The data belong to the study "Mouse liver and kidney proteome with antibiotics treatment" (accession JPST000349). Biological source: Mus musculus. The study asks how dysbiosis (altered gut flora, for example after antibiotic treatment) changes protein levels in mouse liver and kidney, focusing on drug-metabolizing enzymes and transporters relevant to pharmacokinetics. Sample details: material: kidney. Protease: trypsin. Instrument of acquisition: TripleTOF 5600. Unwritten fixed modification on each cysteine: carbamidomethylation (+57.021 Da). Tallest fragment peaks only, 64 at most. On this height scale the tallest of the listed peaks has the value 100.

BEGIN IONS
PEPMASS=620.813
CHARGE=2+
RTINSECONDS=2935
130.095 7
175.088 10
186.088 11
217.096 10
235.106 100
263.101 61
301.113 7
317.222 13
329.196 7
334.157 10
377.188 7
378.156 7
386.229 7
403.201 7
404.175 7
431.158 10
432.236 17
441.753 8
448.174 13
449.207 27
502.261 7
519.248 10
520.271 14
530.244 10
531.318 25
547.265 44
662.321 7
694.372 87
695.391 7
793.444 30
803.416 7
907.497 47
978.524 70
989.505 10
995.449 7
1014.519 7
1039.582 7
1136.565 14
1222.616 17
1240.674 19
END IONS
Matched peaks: internal-AN (186.088), a2+ (235.106), b2+ (263.101), y3+ (317.222), b4-NH3+ (431.158), b4+ (448.174), y5+ (531.318), y6+ (694.372), y7+ (793.444), y8+ (907.497), y9+ (978.524), b9+ (995.449)
Match: DFANVYVDAVK
Conf.: 99%
Mods: none; Elemental formula: C57H85N13O18; Monoisotopic mass: 1239.6136 Da; Share of listed intensity explained: 60%; Cleavages seen: 7 of 10; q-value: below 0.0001; Protein: Apolipoprotein A-I (Apoa1, Q00623); Species: Mus musculus; Neutral mass: 1239.611 Da; Residues whose order the peaks leave open: D1-F2, V7-D8, V10-K11